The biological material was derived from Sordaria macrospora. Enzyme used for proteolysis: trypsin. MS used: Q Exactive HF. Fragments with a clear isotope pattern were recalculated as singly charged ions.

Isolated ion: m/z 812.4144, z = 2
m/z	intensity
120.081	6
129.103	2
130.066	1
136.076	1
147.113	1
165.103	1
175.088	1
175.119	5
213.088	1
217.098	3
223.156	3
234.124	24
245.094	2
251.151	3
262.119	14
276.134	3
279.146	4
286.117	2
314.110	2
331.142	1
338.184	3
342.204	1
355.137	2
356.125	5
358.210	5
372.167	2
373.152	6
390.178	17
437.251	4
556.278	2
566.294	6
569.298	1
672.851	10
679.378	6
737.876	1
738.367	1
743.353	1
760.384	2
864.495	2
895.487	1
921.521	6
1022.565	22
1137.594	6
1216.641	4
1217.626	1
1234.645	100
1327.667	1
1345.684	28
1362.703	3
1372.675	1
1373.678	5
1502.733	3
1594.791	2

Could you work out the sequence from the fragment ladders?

Taking the precursor at m/z 812.4144 with its charge of 2+, we get a neutral mass of 1622.814 Da.

y ladder, read from the C-terminal end, beginning with water plus a proton (19.018):
y1 175.119: +156.101 = R
y2 338.184: +163.065 = Y
y3 437.251: +99.067 = V
y4 566.294: +129.043 = E
y5 679.378: +113.084 = L/I
y6 864.495: +185.117 = K(+57.02)
y7 921.521: +57.026 = G
y8 1022.565: +101.044 = T
y9 1137.594: +115.029 = D
y10 1234.645: +97.051 = P
y11 1362.703: +128.058 = Q
Remainder from the last y ion to MH+: 261.12 = a gap that fits F + N (order open)

b series, N-terminal residue first, counted from a proton (1.007):
b2 262.119: +261.112 = a gap that fits F + N (order open)
b3 390.178: +128.059 = Q

Partial sequence: [gap 261.112]QPDTGK[Carbamidomethyl]LEVYR. Leu and Ile weigh the same, so both are written L.

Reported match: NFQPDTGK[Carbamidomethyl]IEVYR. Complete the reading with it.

261.112 Da is NF, whose residues add up to 261.111.
Whole peptide: calculated 1622.805 Da, measured 1622.814.

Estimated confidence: 0.90
Interpreted peaks:
120.081 → F immonium
136.076 → Y immonium
175.119 → y1
213.088 → internal PD
234.124 → a2
245.094 → b2-NH3
262.119 → b2
276.134 → internal FQ
338.184 → y2
342.204 → internal IEV
372.167 → b3-H2O
373.152 → b3-NH3
390.178 → b3
437.251 → y3
556.278 → internal PDTGK[Carbamidomethyl]
566.294 → y4
569.298 → y9^2
672.851 → y11-H2O^2
679.378 → y5
864.495 → y6
921.521 → y7
1022.565 → y8
1137.594 → y9
1216.641 → y10-H2O
1217.626 → y10-NH3
1234.645 → y10
1345.684 → y11-NH3
1362.703 → y11